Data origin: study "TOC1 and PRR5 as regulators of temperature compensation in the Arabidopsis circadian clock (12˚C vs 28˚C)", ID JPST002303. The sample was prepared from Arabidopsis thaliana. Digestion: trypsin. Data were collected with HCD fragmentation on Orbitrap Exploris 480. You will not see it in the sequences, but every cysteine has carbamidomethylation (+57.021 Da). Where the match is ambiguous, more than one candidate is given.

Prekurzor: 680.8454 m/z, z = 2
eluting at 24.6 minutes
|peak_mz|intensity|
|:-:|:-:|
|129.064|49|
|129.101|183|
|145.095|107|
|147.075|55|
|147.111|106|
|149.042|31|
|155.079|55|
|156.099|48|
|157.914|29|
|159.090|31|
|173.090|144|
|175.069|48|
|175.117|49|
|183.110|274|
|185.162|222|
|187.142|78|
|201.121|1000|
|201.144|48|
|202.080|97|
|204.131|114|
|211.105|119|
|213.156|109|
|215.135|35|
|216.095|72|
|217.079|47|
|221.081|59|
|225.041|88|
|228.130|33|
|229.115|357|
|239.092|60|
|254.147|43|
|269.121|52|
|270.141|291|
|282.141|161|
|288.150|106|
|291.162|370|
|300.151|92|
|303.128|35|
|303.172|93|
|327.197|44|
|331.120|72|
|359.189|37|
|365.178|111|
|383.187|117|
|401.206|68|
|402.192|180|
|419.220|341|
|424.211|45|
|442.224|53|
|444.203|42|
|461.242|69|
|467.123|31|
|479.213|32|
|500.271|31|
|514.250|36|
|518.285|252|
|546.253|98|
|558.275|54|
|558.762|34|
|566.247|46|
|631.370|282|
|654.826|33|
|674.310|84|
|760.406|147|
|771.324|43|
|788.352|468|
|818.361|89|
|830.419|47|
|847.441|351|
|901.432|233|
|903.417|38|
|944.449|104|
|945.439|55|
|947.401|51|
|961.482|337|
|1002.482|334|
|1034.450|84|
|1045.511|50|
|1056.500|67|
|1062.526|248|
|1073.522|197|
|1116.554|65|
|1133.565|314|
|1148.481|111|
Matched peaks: y1 +R 175.12; y2 +Q 303.17; y4 +NE 546.25; y5 +Q 674.31; y6 +N 788.35; y7 +L 901.43; y8 +T 1002.48; y9 +A 1073.52; b2 +SS 175.07; b3 +L 288.15; b4 +A 359.19; y6-NH3 771.32; y9-NH3 1056.50; b3-H2O 270.14; b5-H2O 442.22; a2 147.08
Candidates, best first:
#1 SSLATLNQNEQR, 99%
Chemical formula: C54H93N19O22; Calculated mass: 1359.6743 Da; Precursor mass error: +1.5 ppm; Intensity explained: 21%; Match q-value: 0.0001; Residues the ladder does not order: N9-E10